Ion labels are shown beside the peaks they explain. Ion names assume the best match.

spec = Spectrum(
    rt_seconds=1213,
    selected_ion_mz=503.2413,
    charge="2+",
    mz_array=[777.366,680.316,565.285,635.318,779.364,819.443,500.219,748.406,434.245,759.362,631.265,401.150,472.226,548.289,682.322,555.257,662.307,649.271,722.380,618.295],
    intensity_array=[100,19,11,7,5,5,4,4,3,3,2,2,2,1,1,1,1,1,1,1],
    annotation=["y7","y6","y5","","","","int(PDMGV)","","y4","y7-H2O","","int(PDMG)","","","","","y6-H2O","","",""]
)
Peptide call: EVPDMGVMK (prob. 0.99)
Modified residues: none | Chemical formula: C42H72N10O14S2 | Intensity explained: 82% | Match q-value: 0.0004 | Protein match: Secreted protein (AM587_10004158, W2K8J4) | Residues: 73-81 | Neutral mass: 1004.468 Da | Stretches of unproven order: E1-V2, G6-K9

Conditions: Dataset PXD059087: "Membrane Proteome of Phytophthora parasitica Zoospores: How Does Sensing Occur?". The analysed material came from Phytophthora nicotianae. Conditions of this sample: material: zoospore flagella membrane fraction; time: zoospore stage; medium: V8 liquid medium, then 2% water agar for 7 days, zoospores released in water; extract: membrane-enriched (Mem-PER), SDS-PAGE gel band in-gel tryptic digest. enzyme=trypsin. Instrument of acquisition: timsTOF Pro.